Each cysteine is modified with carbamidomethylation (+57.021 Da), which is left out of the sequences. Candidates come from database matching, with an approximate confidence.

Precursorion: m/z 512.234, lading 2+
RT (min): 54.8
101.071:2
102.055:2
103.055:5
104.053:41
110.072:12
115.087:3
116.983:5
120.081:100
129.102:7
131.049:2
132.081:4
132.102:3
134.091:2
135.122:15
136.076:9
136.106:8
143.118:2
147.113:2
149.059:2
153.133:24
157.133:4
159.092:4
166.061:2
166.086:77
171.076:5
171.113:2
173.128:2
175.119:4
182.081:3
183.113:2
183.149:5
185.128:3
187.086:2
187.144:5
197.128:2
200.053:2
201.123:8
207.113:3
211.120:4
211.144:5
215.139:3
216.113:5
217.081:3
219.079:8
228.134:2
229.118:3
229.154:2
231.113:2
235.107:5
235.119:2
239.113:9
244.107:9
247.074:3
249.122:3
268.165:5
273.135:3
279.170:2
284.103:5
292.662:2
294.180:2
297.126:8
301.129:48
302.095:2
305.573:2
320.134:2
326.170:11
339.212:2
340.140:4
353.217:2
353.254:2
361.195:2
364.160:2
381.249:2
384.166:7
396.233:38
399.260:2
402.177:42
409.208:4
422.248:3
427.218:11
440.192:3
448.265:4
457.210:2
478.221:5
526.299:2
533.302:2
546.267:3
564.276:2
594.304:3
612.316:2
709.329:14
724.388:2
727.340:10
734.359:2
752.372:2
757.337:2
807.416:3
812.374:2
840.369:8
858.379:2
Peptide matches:
1) YHTPLDMF (fairly high)
Formula: C48H66N10O13S; Monoisotopic mass: 1022.4532 Da; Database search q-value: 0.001; Measured neutral mass: 1022.453 Da; Termini: one end was not made by the enzyme; Order not fixed by the main ion series: Y1-H2, P4-L5
Marked peaks: 104.05 is imm(M) | 110.07 is imm(H) | 120.08 is imm(F) | 136.08 is imm(Y) | 166.09 is y1 | 183.15 is internal PL-CO | 201.12 is internal LD-CO | 211.12 is internal HT-CO | 211.14 is internal PL | 219.08 is internal DM-CO | 229.12 is internal LD | 239.11 is internal HT | 247.07 is internal DM | 273.14 is a2 | 297.13 is y2 | 301.13 is b2 | 326.17 is internal PLD | 384.17 is b3-H2O | 402.18 is b3 | 427.22 is internal TPLD | 457.21 is internal PLDM | 594.30 is b5-H2O | 612.32 is b5 | 709.33 is b6-H2O | 727.34 is b6 | 840.37 is b7-H2O | 858.38 is b7

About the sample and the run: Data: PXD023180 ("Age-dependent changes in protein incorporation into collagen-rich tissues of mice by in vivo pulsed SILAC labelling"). Species: Mus musculus. Recorded for this sample: treatment: pulsed SILAC heavy lysine diet. Protease for the digest: trypsin. Peptides were fragmented with HCD.